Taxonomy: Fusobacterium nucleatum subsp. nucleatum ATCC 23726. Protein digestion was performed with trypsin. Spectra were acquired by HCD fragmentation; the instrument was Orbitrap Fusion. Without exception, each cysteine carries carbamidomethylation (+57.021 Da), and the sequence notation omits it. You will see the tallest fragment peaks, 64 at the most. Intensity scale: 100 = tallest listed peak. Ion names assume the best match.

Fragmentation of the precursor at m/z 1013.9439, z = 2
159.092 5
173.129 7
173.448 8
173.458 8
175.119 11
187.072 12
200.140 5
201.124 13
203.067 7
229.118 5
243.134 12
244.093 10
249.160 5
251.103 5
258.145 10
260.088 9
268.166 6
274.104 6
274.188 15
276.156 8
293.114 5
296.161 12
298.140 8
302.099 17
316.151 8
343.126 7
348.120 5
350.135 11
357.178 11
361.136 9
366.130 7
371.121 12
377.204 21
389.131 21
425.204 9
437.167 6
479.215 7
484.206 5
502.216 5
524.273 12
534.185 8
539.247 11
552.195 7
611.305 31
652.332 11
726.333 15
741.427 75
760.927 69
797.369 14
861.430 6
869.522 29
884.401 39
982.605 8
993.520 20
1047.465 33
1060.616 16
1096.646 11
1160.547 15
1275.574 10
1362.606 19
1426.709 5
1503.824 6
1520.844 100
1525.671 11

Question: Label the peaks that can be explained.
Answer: 276.156: y2 +EK; 377.204: y3 +T; 524.273: y4 +F; 611.305: y5 +S; 726.333: y6 +D; 797.369: y7 +A; 884.401: y8 +S; 1047.465: y9 +Y; 1160.547: y10 +L; 1275.574: y11 +D; 1362.606: y12 +S; 1525.671: y13 +Y; 201.124: b2 +IS; 316.151: b3 +D; 502.216: b5 +GE; 258.145: y2-H2O; 298.140: b3-H2O; 484.206: b5-H2O; 173.129: a2; 260.088: internal-SDG; 274.104: internal-SAD; 302.099: internal-DGE; 348.120: internal-YSD-H2O; 350.135: internal-GEY; 361.136: internal-SADS; 366.130: internal-YSD; 389.131: internal-SDGE; 437.167: internal-GEYS; 479.215: internal-YSDL

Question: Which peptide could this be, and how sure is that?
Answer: ISDGEYSDLYSADSFTEK
Conf.: very high

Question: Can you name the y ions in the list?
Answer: y2, y3, y4, y5, y6, y7, y8, y9, y10, y11, y12 and y13.